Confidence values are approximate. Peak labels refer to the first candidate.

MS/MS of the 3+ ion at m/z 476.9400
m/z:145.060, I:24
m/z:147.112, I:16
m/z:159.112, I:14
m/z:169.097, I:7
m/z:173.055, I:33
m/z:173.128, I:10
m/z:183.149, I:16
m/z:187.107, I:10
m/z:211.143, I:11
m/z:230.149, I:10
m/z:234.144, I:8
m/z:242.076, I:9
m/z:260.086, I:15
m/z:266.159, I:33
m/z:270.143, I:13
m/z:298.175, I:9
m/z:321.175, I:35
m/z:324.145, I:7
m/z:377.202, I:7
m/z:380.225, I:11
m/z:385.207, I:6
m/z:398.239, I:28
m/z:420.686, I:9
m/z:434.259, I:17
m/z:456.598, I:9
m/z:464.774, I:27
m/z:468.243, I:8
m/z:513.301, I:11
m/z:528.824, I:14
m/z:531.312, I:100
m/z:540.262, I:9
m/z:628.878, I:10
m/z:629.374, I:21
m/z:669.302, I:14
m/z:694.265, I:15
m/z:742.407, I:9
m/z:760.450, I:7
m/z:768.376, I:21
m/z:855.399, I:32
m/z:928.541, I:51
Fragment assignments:
mz,ion
147.112,y1
234.144,y2
321.175,y3
434.259,y4
531.312,y5
266.159,y5++
760.450,y7
928.541,y9
464.774,y9++
528.824,y10++
628.878,y12++
173.055,b1
260.086,b2
513.301,y5-H2O
242.076,b2-H2O
145.060,a1
169.097,int. PA
183.149,int. PL-CO
211.143,int. PL
230.149,int. TK
270.143,int. PAT
298.175,int. PLS
385.207,int. PLSS
398.239,int. KPAT
Candidate sequences: {"[+43.0058]-ESLKPATKPLSSK": 0.90}
Modifications: carbamylation on the N-terminus | Calculated monoisotopic mass: 1427.7984 Da | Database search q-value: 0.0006 | Neutral mass: 1427.798 Da

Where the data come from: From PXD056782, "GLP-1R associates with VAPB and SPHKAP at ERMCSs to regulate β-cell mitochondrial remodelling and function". Organism: Rattus norvegicus. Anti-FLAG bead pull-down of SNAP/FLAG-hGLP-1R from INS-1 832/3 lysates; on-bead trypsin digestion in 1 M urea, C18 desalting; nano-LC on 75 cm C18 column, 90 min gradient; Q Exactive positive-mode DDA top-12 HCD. The sample: material: beta cell line (insulinoma cells); extract: anti-FLAG co-immunoprecipitate, on-bead tryptic digest. The proteins underwent trypsin digestion. Instrument: Q Exactive (fragmentation by HCD).